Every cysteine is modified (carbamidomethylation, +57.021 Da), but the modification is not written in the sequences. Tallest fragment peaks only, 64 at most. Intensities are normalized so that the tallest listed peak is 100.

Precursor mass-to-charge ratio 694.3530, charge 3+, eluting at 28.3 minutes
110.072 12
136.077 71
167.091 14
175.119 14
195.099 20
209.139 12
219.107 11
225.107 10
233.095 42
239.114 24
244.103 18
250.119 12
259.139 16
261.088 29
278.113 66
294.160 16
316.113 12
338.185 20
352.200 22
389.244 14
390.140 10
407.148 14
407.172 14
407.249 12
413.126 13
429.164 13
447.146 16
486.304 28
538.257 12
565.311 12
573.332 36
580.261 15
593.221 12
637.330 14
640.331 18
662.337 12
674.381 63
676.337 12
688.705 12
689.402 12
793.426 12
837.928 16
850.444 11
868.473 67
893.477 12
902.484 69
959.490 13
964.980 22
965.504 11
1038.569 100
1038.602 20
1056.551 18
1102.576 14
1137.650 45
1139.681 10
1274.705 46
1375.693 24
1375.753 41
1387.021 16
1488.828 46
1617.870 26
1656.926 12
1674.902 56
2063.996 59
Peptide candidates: {"YNEGEITHVGLGHTSPITR": "very high"}
Precursor error: +1.6 ppm | Share of listed intensity explained: 69% | Bond coverage: 15 of 18 | Neutral mass: 2080.037 Da
Labelled peaks:
110.072 imm(H)
136.077 imm(Y)
175.119 y1
239.114 int. TH
250.119 a2
259.139 y2-NH3
261.088 b2-NH3
278.113 b2
294.160 int. HVG
316.113 int. EGE
338.185 int. THV
352.200 int. ITH
389.244 y3
390.140 b3-NH3
407.148 b3
447.146 b4-NH3
486.304 y4
573.332 y5
593.221 b5
674.381 y6
793.426 y7-H2O
837.928 y16++
850.444 y8-H2O
868.473 y8
893.477 y17-H2O++
902.484 y17++
959.490 y18++
1038.569 y10
1137.650 y11
1274.705 y12
1375.753 y13
1488.828 y14
1617.870 y15
1656.926 y16-H2O
1674.902 y16

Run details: Sample organism: Schistosoma haematobium. First in-depth proteomic characterisation of Schistosoma haematobium extracts that interact with the host: adult excretory/secretory products, adult tegument, egg excretory/secretory products and soluble egg antigens. Adult ES, tegument and egg ES were fractionated by OFFGEL electrophoresis into 24 fractions per replicate, while soluble egg antigen samples were digested in solution; numbers of replicates differ between extracts. The sample: run type: fraction series; strain: Egyptian strain; extract: OFFGEL fraction, trypsin digest; fraction: 13. Proteolysis was carried out with trypsin. Measured on TripleTOF 5600.